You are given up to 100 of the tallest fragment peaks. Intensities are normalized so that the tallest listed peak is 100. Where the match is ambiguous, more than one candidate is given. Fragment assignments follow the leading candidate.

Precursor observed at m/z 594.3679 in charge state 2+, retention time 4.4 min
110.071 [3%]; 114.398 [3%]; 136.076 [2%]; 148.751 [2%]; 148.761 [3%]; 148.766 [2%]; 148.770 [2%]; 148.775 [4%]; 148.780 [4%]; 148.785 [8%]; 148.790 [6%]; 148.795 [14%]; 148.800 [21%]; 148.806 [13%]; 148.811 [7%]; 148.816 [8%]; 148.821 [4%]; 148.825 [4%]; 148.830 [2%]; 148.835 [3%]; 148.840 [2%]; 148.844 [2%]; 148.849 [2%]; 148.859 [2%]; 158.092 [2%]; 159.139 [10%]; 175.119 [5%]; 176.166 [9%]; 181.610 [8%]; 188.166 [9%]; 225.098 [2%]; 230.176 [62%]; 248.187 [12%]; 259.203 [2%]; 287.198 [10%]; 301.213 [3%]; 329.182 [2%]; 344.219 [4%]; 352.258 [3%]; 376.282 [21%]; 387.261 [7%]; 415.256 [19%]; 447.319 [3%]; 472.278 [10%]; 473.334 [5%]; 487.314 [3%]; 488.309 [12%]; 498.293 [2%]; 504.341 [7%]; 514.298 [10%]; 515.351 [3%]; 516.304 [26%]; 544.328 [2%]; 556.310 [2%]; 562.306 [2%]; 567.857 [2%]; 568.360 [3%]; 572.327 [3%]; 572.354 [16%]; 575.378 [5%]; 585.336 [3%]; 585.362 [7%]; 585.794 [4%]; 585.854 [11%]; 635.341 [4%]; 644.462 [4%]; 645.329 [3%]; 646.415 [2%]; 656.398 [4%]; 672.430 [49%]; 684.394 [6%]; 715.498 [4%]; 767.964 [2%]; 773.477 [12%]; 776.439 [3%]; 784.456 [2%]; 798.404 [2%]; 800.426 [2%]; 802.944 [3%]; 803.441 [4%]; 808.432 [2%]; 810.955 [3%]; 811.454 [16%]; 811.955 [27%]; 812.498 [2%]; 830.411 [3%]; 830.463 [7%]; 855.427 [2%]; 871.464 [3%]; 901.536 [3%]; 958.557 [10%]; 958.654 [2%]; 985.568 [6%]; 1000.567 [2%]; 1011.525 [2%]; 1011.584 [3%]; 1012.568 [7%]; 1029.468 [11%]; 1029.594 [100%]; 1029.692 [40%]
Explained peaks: 376.282 -> y1, 504.341 -> y2, 575.378 -> y3, 672.430 -> y4, 773.477 -> y5, 901.536 -> y6, 287.198 -> b1, 415.256 -> b2, 516.304 -> b3, 684.394 -> b5, 487.314 -> y2-17, 498.293 -> b3-18, 259.203 -> a1, 387.261 -> a2, 488.309 -> a3, 656.398 -> a5, 585.362 -> precursor-18(2+), 585.854 -> precursor-17(2+)
Top hit: (+229.16)-GQTPAQK(+229.16)
Probability: 0.99
Lower-ranked matches: none
Modified residues: a TMT 6/10/11-plex tag on the N-terminus and a TMT 6/10/11-plex tag on K7
Precursor error: +11.5 ppm
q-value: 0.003
Protein's organism: Escherichia coli
Stretches of unproven order: none

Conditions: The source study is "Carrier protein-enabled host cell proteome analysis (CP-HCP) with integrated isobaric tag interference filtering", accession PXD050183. The sample was prepared from Escherichia coli. Conditions of this sample: strain: DH5-alpha; material: cell lysate digest; medium: LB broth. Proteolytic enzyme: trypsin. Acquisition details: instrument Orbitrap Fusion, fragmentation HCD.